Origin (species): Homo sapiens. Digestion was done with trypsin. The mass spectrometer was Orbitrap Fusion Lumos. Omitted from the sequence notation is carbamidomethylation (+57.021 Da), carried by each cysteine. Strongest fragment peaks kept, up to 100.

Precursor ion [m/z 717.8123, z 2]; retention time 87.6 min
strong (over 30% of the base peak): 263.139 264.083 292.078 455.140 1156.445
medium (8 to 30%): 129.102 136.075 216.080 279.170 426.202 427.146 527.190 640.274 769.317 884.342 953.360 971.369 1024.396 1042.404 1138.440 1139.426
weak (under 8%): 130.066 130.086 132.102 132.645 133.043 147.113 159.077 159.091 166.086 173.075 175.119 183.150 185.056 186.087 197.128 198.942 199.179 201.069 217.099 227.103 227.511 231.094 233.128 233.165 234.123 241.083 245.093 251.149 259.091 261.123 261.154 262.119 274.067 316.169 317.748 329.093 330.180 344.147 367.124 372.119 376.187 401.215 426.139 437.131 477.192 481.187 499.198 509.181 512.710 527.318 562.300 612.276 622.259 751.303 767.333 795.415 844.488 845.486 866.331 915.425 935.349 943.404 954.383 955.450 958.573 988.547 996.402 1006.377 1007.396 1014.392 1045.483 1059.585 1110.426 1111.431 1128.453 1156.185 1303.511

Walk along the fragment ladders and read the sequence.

The precursor m/z of 717.8123 at charge 2+ translates to a neutral mass of 1433.610 Da.

y-ion series, C-terminus onward, starting at 19.018 (water plus a proton):
y1 132.102: +113.084 = L/I
y2 279.170: +147.068 = F
y ion 1045.483: +766.313 = a gap, not read here
Last y -> MH+ (whole peptide): 389.13 = a gap, not read here

b ions: N-terminus first, starting mass one proton (1.007):
b2 259.091: +258.084 = perhaps E + E
b4 527.190: +268.099 = possibly H + M
b5 640.274: +113.084 = L/I
b6 769.317: +129.043 = E
b7 884.342: +115.025 = D
b8 971.369: +87.027 = S
b9 1042.404: +71.035 = A
b10 1156.445: +114.041 = N
b11 1303.511: +147.066 = F
Difference between MH+ less water and the last b ion: 113.10 = L/I

Given the precursor mass, the b ion at 259.091 and the y ion at 1045.483 break bonds that are 131.05 apart: M
Given the precursor mass, the b ion at 527.190 and the y ion at 1045.483 break bonds that are 137.05 apart: H

These singly charged ions give only part of the sequence: <258.084>MHLEDSANFL. Each L may be isoleucine.

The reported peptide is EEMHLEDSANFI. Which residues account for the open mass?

Gap 258.084 -> EE (258.085)
Calculated mass 1433.613 Da; observed 1433.610 Da.

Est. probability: 99%
Matched peaks:
y1+ 132.102
a2+ 231.094
b2-H2O+ 241.083
b2+ 259.091
y2+ 279.170
b3-H2O+ 372.119
y3-NH3+ 376.187
b8-H2O++ 477.192
a4+ 499.198
b4-H2O+ 509.181
b9-H2O++ 512.710
b4+ 527.190
a5+ 612.276
b5-H2O+ 622.259
b5+ 640.274
b6-H2O+ 751.303
b6+ 769.317
b7-H2O+ 866.331
b7+ 884.342
b8-H2O+ 953.360
b8+ 971.369
b9-H2O+ 1024.396
b9+ 1042.404
y9+ 1045.483
a10+ 1128.453
b10-H2O+ 1138.440
b10-NH3+ 1139.426
b10+ 1156.445
b11+ 1303.511